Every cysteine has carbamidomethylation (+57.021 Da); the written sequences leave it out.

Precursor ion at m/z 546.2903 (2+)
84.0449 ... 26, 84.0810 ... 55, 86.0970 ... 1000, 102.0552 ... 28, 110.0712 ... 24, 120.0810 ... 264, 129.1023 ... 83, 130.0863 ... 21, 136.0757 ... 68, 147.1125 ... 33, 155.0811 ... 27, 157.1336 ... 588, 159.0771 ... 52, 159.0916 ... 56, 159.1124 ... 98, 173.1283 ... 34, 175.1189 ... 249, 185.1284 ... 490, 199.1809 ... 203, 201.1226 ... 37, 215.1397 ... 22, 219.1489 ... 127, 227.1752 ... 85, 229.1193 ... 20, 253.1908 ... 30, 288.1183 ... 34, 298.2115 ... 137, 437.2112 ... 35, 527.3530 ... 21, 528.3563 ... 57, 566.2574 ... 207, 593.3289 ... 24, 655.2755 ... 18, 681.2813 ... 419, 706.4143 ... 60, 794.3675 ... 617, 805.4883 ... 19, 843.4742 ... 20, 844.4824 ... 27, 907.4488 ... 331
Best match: ALILDEFDR 99%
Modified residues: none
Monoisotopic mass: 1090.5659 Da
Error: +0.2 ppm
Bonds covered: 6 of 8
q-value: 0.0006
Residues the ladder does not order: A1-L2, F7-D8
Identified fragments:
ion	m/z
imm(E-H2O)	84.04
imm(L/I)	86.10
imm(E)	102.06
imm(F)	120.08
a(2)	157.13
y(1)	175.12
b(2)	185.13
int. LI-CO	199.18
int. LD-CO	201.12
int. LI	227.18
int. LD	229.12
b(3)	298.21
y(3)	437.21
y(4)	566.26
y(5)	681.28
y(6)	794.37
y(7)	907.45

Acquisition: Sample species: Verticillium dahliae JR2. Sample conditions: strain: JR2; material: mycelium; medium: simulated xylem medium; time: 2 days; extract: GFP pull-down eluate. Enzyme: trypsin. Mass spectrometer: Q Exactive HF. Charge deconvolution was applied to those fragments whose charge was readable.